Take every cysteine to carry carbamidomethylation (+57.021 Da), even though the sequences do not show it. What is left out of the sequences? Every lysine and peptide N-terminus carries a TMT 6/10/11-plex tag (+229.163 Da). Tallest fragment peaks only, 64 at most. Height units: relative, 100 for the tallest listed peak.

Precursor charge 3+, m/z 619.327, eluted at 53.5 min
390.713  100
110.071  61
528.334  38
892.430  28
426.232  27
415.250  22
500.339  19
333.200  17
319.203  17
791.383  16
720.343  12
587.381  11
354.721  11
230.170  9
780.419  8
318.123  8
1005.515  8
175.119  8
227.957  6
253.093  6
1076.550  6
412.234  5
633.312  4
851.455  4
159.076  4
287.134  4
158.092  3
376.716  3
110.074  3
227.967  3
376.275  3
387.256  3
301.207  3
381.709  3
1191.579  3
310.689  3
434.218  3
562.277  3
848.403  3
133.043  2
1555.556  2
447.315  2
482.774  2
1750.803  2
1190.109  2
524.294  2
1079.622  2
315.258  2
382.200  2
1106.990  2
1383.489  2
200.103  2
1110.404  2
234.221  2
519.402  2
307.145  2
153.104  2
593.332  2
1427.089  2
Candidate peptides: {"ANLHDAITASAQVCR": "99%"}
Intensity explained: 82%
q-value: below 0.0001
Observed mass: 1854.959 Da
Stretches of unproven order: V13-C14
Ions assigned:
390.713  100 b5²⁺
110.071  61 H immonium
528.334  38 b3
892.430  28 y8
426.232  27 b6²⁺
415.250  22 b2
500.339  19 a3
333.200  17 b4²⁺
319.203  17 n/a
791.383  16 y7
720.343  12 y6
587.381  11 n/a
354.721  11 n/a
230.170  9 cleaved tag
780.419  8 b5
318.123  8 y2-NH3
1005.515  8 y9
175.119  8 y1
227.957  6 n/a
253.093  6 int(HD)
1076.550  6 y10
412.234  5 n/a
633.312  4 y5
851.455  4 b6
159.076  4 int(AS)
287.134  4 int(SAQ)
158.092  3 y1-NH3
376.716  3 n/a
110.074  3 n/a
227.967  3 n/a
376.275  3 n/a
387.256  3 a2
301.207  3 b1
381.709  3 b5-H2O²⁺
1191.579  3 y11
310.689  3 n/a
434.218  3 y3
562.277  3 y4
848.403  3 n/a
133.043  2 C(cam) immonium
1555.556  2 n/a
447.315  2 n/a
482.774  2 b7²⁺
1750.803  2 n/a
1190.109  2 n/a
524.294  2 b8-H2O²⁺
1079.622  2 n/a
315.258  2 n/a
382.200  2 b5-NH3²⁺
1106.990  2 n/a
1383.489  2 n/a
200.103  2 int(AQ)
1110.404  2 n/a
234.221  2 n/a
519.402  2 n/a
307.145  2 n/a
153.104  2 n/a
593.332  2 n/a
1427.089  2 n/a

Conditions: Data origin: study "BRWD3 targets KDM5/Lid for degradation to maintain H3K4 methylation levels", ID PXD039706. Source species: Drosophila melanogaster. Conditions of this sample: material: embryos; time: 18-24 h after egg laying; extract: anti-HA immunoprecipitation; mixed conditions: BRWD3-HA IP and Oregon-R control IP, 3 replicates each. Digested with trypsin. The fragmentation method was HCD, and the measurements were made on Orbitrap Fusion.